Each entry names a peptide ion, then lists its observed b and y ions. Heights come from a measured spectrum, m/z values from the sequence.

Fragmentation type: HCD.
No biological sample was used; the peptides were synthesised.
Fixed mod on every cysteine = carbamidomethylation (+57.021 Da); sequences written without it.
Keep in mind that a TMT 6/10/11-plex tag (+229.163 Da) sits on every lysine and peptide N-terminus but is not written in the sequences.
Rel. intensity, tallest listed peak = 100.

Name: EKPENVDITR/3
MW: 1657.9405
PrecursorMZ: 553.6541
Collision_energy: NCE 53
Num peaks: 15
175.12 100 y(1)
276.17 18 y(2)
358.74 21 b(2)++
359.21 46 b(1)
389.25 72 y(3)
407.27 2 b(3)++
471.79 23 b(4)++
504.28 8 y(4)
528.81 25 b(5)++
603.35 6 y(5)
635.86 5 b(7)++
716.47 3 b(2)
717.39 7 y(6)
846.43 2 y(7)
943.48 7 y(8)

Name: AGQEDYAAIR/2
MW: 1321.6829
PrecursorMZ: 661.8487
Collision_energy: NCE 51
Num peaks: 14
175.12 51 y(1)
288.20 6 y(2)
301.21 21 b(1)
358.23 21 b(2)
359.24 7 y(3)
430.28 5 y(4)
486.29 28 b(3)
593.34 27 y(5)
615.33 16 b(4)
708.37 3 y(6)
730.36 100 b(5)
893.42 10 b(6)
964.46 3 b(7)
965.47 2 y(8)

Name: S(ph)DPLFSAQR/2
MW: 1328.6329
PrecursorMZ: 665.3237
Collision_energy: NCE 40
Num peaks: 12
175.12 46 y(1)
303.18 5 y(2)
397.17 12 b(1)
461.25 8 y(4)
512.20 16 b(2)
608.32 8 y(5)
609.25 2 b(3)
721.40 3 y(6)
722.33 8 b(4)
818.45 100 y(7)
869.40 1 b(5)
933.48 2 y(8)

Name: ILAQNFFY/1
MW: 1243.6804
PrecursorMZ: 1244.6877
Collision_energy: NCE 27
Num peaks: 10
329.15 1 y(2)
343.25 25 b(1)
456.34 42 b(2)
527.38 45 b(3)
655.43 55 b(4)
718.32 2 y(5)
769.48 65 b(5)
902.44 5 y(7)
916.55 100 b(6)
1063.61 86 b(7)

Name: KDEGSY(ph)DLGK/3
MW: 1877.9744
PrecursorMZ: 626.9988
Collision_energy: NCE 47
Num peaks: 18
294.22 8 b(1)++
351.73 100 b(2)++
376.28 32 y(1)
416.25 22 b(3)++
433.30 63 y(2)
444.76 11 b(4)++
488.28 11 b(5)++
587.43 6 b(1)
609.79 3 b(6)++
661.41 11 y(4)
667.31 15 b(7)++
702.46 15 b(2)
831.50 3 b(3)
888.52 2 b(4)
975.55 1 b(5)
991.47 1 y(6)
1048.49 2 y(7)
1177.53 2 y(8)

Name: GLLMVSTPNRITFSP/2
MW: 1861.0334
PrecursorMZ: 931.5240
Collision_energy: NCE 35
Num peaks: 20
116.07 30 y(1)
203.10 25 y(2)
287.19 54 b(1)
400.28 100 b(2)
513.36 95 b(3)
644.40 92 b(4)
649.88 32 b(10)++
706.42 9 b(11)++
720.40 8 y(6)
743.47 67 b(5)
756.94 20 b(12)++
830.50 58 b(6)
834.45 6 y(7)
873.99 36 b(14)++
1032.55 14 y(9)
1119.58 41 y(10)
1218.65 31 y(11)
1349.69 29 y(12)
1462.77 22 y(13)
1575.86 5 y(14)

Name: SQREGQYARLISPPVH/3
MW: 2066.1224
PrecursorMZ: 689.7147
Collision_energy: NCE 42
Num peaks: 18
156.08 100 y(1)
255.15 2 y(2)
317.20 3 b(1)
352.20 2 y(3)
445.26 4 b(2)
449.25 5 y(4)
458.25 3 b(6)++
539.78 4 b(7)++
575.30 4 b(8)++
601.36 1 b(3)
653.35 7 b(9)++
709.89 2 b(10)++
730.40 1 b(4)
766.43 2 b(11)++
787.43 5 b(5)
809.95 2 b(12)++
907.00 2 b(14)++
1149.58 1 b(8)

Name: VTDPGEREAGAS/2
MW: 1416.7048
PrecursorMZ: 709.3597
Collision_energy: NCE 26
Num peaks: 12
329.24 4 b(1)
430.29 1 b(2)
492.77 2 b(7)++
545.31 82 b(3)
557.29 1 b(8)++
590.29 2 y(6)
592.81 1 b(9)++
656.84 5 b(11)++
828.43 3 b(6)
873.41 100 y(9)
988.43 1 y(10)
1089.48 5 y(11)

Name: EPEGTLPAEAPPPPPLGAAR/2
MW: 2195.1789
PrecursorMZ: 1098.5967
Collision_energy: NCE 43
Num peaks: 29
175.12 16 y(1)
246.16 3 y(2)
317.19 3 y(3)
359.21 100 b(1)
374.21 9 y(4)
456.27 8 b(2)
486.78 1 y(10)++
487.30 3 y(5)
584.35 9 y(6)
585.31 20 b(3)
642.33 21 b(4)
681.40 20 y(7)
727.41 2 y(15)++
743.38 43 b(5)
778.46 32 y(8)
856.46 35 b(6)
875.51 35 y(9)
953.51 3 b(7)
972.56 61 y(10)
1024.55 6 b(8)
1043.60 28 y(11)
1153.59 8 b(9)
1172.64 3 y(12)
1224.63 7 b(10)
1243.68 4 y(13)
1340.73 34 y(14)
1453.82 4 y(15)
1611.89 3 y(17)
1837.98 3 y(19)

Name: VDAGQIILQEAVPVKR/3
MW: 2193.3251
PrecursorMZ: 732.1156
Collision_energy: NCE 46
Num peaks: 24
175.12 42 y(1)
316.23 1 y(3)++
329.24 25 b(1)
364.75 12 y(4)++
414.29 2 y(5)++
444.27 55 b(2)
449.81 5 y(6)++
515.30 20 b(3)
532.38 3 y(2)
572.32 32 b(4)
578.36 2 y(8)++
631.45 1 y(3)
634.90 1 y(9)++
700.38 100 b(5)
728.50 21 y(4)
813.47 36 b(6)
827.57 4 y(5)
898.60 8 y(6)
926.55 10 b(7)
1010.61 2 b(15)++
1027.65 5 y(7)
1039.63 3 b(8)
1155.70 4 y(8)
1268.79 3 y(9)

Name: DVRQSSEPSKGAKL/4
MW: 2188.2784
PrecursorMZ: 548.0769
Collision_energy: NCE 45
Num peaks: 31
300.69 26 b(3)++
345.20 100 b(1)
364.72 4 b(4)++
386.93 3 y(7)+++
408.23 4 b(5)++
444.27 17 b(2)
451.75 5 b(6)++
487.84 7 y(5)++
489.36 13 y(2)
516.27 17 b(7)++
524.96 1 b(10)+++
531.36 12 y(6)++
560.40 6 y(3)
564.80 4 b(8)++
567.65 2 b(12)+++
579.88 47 y(7)++
582.68 1 y(12)+++
600.37 7 b(3)
608.31 2 b(9)++
615.70 29 y(13)+++
617.42 23 y(4)
644.41 4 y(8)++
687.92 5 y(9)++
731.44 5 y(10)++
786.94 3 b(10)++
795.47 3 y(11)++
815.46 2 b(5)
850.97 2 b(12)++
902.49 3 b(6)
1031.53 4 b(7)
1215.62 1 b(9)

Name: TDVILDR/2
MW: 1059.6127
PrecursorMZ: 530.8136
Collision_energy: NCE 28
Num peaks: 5
175.12 100 y(1)
446.24 25 b(2)
615.38 17 y(5)
658.40 8 b(4)
886.51 25 b(6)

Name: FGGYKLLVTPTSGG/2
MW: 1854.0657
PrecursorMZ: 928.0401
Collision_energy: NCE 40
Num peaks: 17
133.06 4 y(2)
220.09 8 y(3)
321.14 7 y(4)
377.24 17 b(1)
418.19 19 y(5)
434.26 7 b(2)
491.28 11 b(3)
519.24 4 y(6)
619.39 100 b(7)++
654.34 13 b(4)
668.92 34 b(8)++
719.45 12 b(9)++
818.50 1 b(11)++
1011.60 20 b(5)
1124.69 17 b(6)
1237.77 12 b(7)
1336.84 4 b(8)